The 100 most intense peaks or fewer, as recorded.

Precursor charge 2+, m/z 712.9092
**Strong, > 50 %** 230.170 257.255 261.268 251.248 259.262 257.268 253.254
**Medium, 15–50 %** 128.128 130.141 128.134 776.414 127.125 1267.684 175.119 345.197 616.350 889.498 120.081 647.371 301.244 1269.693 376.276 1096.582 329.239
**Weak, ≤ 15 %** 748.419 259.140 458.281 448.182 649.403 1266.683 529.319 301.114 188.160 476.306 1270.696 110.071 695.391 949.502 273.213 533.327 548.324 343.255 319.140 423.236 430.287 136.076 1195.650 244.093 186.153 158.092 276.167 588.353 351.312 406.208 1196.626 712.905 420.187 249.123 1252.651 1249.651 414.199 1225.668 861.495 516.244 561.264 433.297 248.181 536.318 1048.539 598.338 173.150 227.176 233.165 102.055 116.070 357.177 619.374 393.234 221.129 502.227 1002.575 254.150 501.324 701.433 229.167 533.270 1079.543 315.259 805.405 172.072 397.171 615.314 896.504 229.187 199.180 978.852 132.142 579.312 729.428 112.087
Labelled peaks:
- y1 +R, 175.119
- y2 +T, 276.167
- y3 +F, 423.236
- y4 +L, 536.318
- y5 +L, 649.403
- y8 +GNE, 949.502
- y9 +F, 1096.582
- b1 +(tmt)-V, 329.239
- b2 +F, 476.306
- b3 +G, 533.327
- b4 +N, 647.371
- b5 +E, 776.414
- b6 +L, 889.498
- b7 +L, 1002.575
- y1-NH3, 158.092
- y2-NH3, 259.140
- y3-NH3, 406.208
- y9-NH3, 1079.543
- a1, 301.244
- a4, 619.374
- a5, 748.419
- precursor^2+, 712.905
- internal GNE, 301.114
- internal FGN, 319.140
- internal NEL, 357.177
- internal GNEL, 414.199
- internal FGNE, 448.182
- Imm-E, 102.055
- Imm-R-NH3, 112.087
- Imm-F, 120.081
- cleaved tag, 230.170
- reporter, 127.125
- reporter, 128.128
- reporter, 128.134
- reporter, 130.141
Leading candidate: (tmt)-VFGNELLFTR
Est. probability: 99%
Mods: a TMT 6/10/11-plex tag on the N-terminus | Matched intensity: 45% | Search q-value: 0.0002 | Precursor neutral mass: 1423.804 Da | Order not shown by the fragments: none
Probably co-isolated: (tmt)-DLASIFGDK(tmt) [z=2] - y1 376.276, b2 458.281, b3 529.319, y3 548.324, b4 616.350, y4 695.391

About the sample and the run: Organism: Mytilus galloprovincialis. Recorded for this sample: material: oocytes; multiplexed conditions: seawater control, DMSO 1.5 M, ethylene glycol 1.5 M, each cryoprotectant with flash freezing or monitored slow freezing; fraction: 6. The protease here was trypsin. Spectra were acquired on LTQ Orbitrap Elite.